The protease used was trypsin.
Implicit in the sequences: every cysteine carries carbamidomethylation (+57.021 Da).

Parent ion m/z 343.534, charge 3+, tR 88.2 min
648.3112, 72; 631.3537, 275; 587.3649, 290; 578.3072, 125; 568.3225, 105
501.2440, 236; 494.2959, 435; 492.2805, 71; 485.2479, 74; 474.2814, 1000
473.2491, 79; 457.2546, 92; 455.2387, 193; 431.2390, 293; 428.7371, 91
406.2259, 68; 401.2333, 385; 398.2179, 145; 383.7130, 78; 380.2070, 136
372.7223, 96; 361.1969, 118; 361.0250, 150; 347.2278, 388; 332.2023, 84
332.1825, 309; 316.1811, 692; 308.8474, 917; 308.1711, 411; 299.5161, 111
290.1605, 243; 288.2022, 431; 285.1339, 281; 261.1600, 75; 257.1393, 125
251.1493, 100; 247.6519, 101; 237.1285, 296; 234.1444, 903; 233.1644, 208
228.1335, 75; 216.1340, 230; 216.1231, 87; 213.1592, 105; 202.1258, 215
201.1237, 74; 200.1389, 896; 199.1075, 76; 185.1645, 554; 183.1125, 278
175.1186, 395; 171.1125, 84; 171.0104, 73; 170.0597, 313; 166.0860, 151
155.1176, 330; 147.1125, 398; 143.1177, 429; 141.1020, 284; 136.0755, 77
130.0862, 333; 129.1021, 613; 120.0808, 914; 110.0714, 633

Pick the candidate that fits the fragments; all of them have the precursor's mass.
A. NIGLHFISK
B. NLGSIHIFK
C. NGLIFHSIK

(A)
In terms of matched b and y ions, the counts are 10 for A, 4 for B and 5 for C.

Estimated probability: 99%
Fragment assignments:
ion	m/z
y1	147.1125
y2	234.1444
y3	347.2278
y4	494.2959
y4^2+	247.6519
y5	631.3537
y5^2+	316.1811
y6^2+	372.7223
y7^2+	401.2333
b2	228.1335
y1-H2O	129.1021
y1-NH3	130.0862
y2-H2O	216.1340
a2	200.1389
internal GLH	308.1711
internal LHF	398.2179
internal GLHF	455.2387
internal HFIS	485.2479
imm. H	110.0714
imm. F	120.0808